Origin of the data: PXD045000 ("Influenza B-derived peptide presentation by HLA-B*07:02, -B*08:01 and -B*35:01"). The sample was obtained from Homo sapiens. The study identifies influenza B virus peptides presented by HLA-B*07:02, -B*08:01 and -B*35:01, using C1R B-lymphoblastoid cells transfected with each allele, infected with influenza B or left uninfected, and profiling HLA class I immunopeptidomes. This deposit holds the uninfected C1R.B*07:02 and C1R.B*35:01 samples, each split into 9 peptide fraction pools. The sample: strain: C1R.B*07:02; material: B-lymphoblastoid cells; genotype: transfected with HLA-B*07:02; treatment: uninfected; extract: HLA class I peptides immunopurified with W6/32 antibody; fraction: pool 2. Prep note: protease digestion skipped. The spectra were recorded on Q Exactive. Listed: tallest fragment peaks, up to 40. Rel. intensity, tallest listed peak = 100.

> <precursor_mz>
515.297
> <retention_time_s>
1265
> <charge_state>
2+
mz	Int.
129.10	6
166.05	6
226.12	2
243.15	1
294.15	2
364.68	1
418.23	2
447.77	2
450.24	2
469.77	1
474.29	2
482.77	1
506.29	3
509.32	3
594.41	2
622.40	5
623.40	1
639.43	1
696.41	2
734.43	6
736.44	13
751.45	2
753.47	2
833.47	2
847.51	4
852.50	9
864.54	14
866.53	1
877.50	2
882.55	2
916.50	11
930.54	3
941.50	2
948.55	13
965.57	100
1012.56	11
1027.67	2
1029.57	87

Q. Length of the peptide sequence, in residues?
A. It contains 9 residues.

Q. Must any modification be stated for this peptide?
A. Yes, it is modified: oxidation on M9.

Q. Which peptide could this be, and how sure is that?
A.
#1 IPRAAINKM[+15.9949]: very strong

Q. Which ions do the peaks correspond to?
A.
* 166.05 = y1
* 294.15 = y2
* 450.24 = y8-NH3++
* 506.29 = parent-H2O++
* 509.32 = b5
* 594.41 = a6
* 622.40 = b6
* 736.44 = b7
* 847.51 = b8-NH3
* 852.50 = y8-CH4SO
* 864.54 = b8
* 916.50 = y8

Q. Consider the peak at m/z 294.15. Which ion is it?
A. Identity of m/z 294.15: y2 - the last 2 residues (KM), charge 1+.